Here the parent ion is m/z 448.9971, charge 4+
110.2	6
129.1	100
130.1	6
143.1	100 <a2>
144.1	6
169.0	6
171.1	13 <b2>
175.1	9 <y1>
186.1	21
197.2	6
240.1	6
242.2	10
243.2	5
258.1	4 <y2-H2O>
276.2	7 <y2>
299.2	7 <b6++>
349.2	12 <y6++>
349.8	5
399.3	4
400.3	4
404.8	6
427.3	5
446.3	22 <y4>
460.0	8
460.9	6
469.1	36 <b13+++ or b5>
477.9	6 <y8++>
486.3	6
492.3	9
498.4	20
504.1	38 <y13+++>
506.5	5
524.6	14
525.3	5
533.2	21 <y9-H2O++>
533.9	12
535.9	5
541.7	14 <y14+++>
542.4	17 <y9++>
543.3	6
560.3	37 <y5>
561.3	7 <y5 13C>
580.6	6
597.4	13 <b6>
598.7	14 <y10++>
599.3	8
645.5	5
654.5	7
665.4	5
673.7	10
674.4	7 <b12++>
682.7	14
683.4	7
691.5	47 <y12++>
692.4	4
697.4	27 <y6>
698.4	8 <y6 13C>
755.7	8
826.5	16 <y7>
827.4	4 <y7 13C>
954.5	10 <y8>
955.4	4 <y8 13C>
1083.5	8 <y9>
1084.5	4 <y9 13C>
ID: GLLKGQIEQEHNGLTR
Assignment confidence: 0.99
Could also be: none found
PTMs: none
Chemical formula: C76H129N25O25
Calculated monoisotopic mass: 1791.9591 Da
Precursor error: +0.1 ppm
Explained intensity: 58%
Bond coverage: 12 of 15
Observed mass: 1791.959 Da

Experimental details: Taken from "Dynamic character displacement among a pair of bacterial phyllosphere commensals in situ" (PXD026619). The study's record names Rhizobium sp. Leaf68 and Sphingomonas sp. Leaf257. Enzymatic digestion was performed using trypsin. Mass spectrometer: Orbitrap Fusion. Fragmentation method: HCD. Expect fragment mass errors of up to 0.5 m/z.